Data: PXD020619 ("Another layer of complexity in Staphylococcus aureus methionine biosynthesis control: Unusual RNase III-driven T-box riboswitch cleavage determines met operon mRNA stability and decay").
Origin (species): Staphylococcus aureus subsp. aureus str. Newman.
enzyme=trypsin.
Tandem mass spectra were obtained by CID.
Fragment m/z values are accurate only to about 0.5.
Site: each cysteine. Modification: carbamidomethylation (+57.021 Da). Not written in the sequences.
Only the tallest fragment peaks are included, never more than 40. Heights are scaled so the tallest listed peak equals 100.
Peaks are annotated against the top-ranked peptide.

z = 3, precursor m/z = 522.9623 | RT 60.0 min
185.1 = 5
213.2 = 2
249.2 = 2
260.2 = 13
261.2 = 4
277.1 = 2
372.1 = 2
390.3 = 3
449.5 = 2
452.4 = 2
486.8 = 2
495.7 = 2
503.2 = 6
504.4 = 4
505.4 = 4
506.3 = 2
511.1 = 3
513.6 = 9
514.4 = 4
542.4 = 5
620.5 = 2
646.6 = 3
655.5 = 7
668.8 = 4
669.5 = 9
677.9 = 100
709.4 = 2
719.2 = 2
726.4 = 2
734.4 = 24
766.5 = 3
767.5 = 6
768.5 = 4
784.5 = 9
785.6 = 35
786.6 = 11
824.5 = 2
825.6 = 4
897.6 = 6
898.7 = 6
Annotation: 495.7 y8^2+; 677.9 y11^2+; 734.4 y12^2+; 213.2 b2
First choice: VIDK(+8.01)LTNENYTIK(+8.01)
Estimated confidence: 0.95
PTMs: a heavy SILAC label on K4 and a heavy SILAC label on K13
Elemental formula: C57[13C]12H115N13[15N]4O23
Calculated monoisotopic mass: 1565.8636 Da
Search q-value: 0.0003
Protein match: Aerobic glycerol-3-phosphate dehydrogenase (glpD, Q99UH2)
Location: 210-222
Neutral mass: 1565.865 Da